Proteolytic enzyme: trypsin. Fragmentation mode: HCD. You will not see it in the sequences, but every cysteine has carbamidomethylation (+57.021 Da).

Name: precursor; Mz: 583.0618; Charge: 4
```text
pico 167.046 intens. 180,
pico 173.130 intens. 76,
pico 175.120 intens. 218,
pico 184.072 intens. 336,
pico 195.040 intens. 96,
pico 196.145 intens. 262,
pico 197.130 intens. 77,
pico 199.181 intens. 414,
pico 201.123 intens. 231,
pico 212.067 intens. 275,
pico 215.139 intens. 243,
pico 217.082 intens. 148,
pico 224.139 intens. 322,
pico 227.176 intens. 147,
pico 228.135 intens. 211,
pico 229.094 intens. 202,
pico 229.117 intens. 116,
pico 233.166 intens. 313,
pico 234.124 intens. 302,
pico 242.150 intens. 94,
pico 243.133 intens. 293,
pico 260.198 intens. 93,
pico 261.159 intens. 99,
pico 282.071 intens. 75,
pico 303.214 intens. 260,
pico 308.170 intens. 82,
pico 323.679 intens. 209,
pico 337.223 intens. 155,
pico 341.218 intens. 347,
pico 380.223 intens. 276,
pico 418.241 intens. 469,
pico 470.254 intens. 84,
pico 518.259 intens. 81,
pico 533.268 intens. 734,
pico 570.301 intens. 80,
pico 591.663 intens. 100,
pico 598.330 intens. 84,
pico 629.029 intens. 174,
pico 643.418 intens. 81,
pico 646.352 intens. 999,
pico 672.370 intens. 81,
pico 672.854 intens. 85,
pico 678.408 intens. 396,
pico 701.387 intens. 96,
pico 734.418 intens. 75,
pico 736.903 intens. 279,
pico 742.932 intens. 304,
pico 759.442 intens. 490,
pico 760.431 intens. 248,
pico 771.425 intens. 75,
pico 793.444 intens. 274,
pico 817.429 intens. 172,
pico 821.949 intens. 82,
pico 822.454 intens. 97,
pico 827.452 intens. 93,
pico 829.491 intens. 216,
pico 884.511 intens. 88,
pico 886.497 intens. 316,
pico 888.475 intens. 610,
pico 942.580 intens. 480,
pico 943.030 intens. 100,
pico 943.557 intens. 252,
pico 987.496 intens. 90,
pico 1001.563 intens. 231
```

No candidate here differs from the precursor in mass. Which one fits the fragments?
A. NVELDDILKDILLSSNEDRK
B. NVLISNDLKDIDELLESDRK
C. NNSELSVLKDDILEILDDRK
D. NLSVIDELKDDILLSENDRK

Answer C: NNSELSVLKDDILEILDDRK. Matched b and y ion counts: 3 for A, 2 for B, 16 for C and 4 for D.

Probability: 99%
Peak labels:
- 303.214: y2+
- 418.241: y3+
- 533.268: y4+
- 646.352: y5+
- 323.679: y5++
- 759.442: y6+
- 380.223: y6++
- 888.475: y7+
- 1001.563: y8+
- 672.854: y11++
- 736.903: y12++
- 793.444: y13++
- 886.497: y15++
- 943.030: y16++
- 629.029: y16+++
- 229.094: b2+
- 212.067: b2-NH3+
- 173.130: internal-LS-CO
- 199.181: internal-IL-CO
- 201.123: internal-LS
- 215.139: internal-EL-CO
- 217.082: internal-SE
- 227.176: internal-IL
- 229.117: internal-DI
- 243.133: internal-EL